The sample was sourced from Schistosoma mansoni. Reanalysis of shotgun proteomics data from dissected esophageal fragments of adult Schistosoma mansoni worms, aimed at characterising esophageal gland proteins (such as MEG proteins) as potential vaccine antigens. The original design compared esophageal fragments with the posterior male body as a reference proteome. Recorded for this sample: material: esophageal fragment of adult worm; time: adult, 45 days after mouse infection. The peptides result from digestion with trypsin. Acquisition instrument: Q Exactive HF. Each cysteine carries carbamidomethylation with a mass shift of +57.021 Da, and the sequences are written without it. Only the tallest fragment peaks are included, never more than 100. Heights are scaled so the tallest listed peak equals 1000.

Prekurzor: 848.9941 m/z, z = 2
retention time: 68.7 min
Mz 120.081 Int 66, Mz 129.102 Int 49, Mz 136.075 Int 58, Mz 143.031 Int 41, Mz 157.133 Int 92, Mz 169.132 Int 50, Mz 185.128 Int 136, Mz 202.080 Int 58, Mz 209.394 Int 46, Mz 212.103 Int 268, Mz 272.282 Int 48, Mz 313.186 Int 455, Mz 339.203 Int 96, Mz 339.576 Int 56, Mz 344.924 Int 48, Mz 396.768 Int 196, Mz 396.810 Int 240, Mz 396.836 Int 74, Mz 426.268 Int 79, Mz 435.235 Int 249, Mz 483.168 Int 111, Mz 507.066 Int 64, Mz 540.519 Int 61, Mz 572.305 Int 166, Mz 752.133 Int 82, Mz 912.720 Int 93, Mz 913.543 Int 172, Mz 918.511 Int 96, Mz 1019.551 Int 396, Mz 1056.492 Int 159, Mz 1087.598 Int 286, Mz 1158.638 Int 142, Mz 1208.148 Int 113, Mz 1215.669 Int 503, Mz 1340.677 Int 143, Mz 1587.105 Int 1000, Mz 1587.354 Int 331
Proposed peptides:
1. AIQIIASSPLQLDLSK (confidence 90%)
Modifications: none; Formula: C76H133N19O24; Mass error: -2.0 ppm; Explained intensity: 24%; Cleavages seen: 6 of 15; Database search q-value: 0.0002; Taxon: Schistosoma mansoni; Observed mass: 1695.974 Da; Stretches of unproven order: A1-I2, P9-K16
Interpreted peaks: y1-H2O+ at 129.10, a2+ at 157.13, b2+ at 185.13, b3+ at 313.19, int. PLQ at 339.20, b4+ at 426.27, y8+ at 913.54, y10+ at 1087.60, y11+ at 1158.64